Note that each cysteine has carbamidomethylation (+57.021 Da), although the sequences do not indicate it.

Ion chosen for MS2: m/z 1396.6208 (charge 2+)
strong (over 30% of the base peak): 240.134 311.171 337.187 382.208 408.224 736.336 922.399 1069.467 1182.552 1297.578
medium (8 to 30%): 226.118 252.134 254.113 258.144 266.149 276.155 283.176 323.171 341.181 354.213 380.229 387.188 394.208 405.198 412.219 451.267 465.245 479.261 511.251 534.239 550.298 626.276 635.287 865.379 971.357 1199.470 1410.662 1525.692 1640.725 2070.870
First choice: ATAPAPAAAAEDDDDIDLFGETTEEEK
Conf.: 99%
Other candidates: nothing close
Modifications: none
Molecular formula: C117H178N28O51
Explained intensity: 83%
Backbone bonds with an ion: 15 of 26
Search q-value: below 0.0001
Source protein: Translation elongation factor 1-beta (LMXM_36_1430, E9ASR3)
Peaks accounted for: y(2) (276.155); y(3) (405.198); y(4) (534.239); y(5) (635.287); y(6) (736.336); y(7) (865.379); y(8) (922.399); y(9) (1069.467); y(10) (1182.552); y(11) (1297.578); y(12) (1410.662); y(13) (1525.692); y(14) (1640.725); b(4) (341.181); b(5) (412.219); y(2)-H2O (258.144); y(3)-H2O (387.188); b(3)-H2O (226.118); b(4)-H2O (323.171); b(5)-H2O (394.208); int APA (240.134); int PAP (266.149); int APAA (311.171); int APAP (337.187); int PAAAA (382.208); int PAPAA (408.224); int PAPAAA (479.261); int PAAAAE (511.251)

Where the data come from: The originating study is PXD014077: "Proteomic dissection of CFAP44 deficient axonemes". The sample originates from Leishmania mexicana MHOM/GT/2001/U1103. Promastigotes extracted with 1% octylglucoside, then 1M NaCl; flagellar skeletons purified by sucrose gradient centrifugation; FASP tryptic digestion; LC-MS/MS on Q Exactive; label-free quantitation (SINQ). Sample details: strain: MHOM/GT/2001/U1103 Cas9 T7; material: flagellar skeletons (axonemes) of promastigotes; genotype: parental (Cas9 T7); extract: detergent- and salt-insoluble flagellar skeleton fraction. The enzyme used for digestion was trypsin. Precursors were fragmented using HCD; instrument: Q Exactive.